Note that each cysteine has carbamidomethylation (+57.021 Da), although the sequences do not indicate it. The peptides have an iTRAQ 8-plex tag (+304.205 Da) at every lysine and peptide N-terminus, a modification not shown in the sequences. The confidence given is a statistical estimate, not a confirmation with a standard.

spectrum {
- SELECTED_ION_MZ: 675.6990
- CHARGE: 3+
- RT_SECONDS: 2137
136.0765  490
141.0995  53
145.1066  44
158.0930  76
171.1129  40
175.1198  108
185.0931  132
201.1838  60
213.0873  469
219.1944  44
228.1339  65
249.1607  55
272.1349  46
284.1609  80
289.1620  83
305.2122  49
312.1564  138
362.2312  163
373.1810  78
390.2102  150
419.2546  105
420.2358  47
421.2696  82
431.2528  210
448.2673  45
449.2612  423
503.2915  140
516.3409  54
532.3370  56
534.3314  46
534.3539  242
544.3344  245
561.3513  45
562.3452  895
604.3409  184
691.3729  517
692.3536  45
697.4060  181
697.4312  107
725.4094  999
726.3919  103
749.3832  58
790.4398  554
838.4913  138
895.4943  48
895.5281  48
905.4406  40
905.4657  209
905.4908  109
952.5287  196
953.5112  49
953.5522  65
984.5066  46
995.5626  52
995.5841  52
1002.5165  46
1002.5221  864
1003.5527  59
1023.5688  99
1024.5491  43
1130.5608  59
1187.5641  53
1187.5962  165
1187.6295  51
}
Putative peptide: GSIYIGGAPDVSTLTGGR
Probability correct: 99%
Other candidates: -
Elemental formula: C81[13C]7H145N24[15N]O29
Monoisotopic mass: 2024.0845 Da
Species: Felis catus
Precursor neutral mass: 2024.075 Da
Identified fragments: 136.0765 is Imm-Y; 158.0930 is y1-NH3; 171.1129 is internal-IG; 175.1198 is y1; 185.0931 is internal-PD-CO; 213.0873 is internal-PD; 228.1339 is internal-IGG; 272.1349 is y3-NH3; 289.1620 is y3; 305.2122 is intact tag; 312.1564 is internal-PDV; 362.2312 is b1; 373.1810 is y4-NH3; 390.2102 is y4; 421.2696 is a2; 431.2528 is b2-H2O; 449.2612 is b2; 503.2915 is y5; 534.3539 is a3; 544.3344 is b3-H2O; 562.3452 is b3; 604.3409 is y6; 691.3729 is y7; 725.4094 is b4; 790.4398 is y8; 838.4913 is b5; 895.5281 is b6; 905.4657 is y9; 952.5287 is b7; 984.5066 is y10-H2O; 995.5841 is a8; 1002.5221 is y10; 1023.5688 is b8; 1130.5608 is y12; 1187.5962 is y13

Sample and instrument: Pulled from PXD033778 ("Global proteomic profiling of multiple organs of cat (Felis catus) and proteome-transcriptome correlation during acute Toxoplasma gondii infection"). The sample was taken from Felis catus. Conditions of this sample: time: 7 days post-infection. Proteins were subjected to digestion with trypsin. The instrument used was TripleTOF 5600.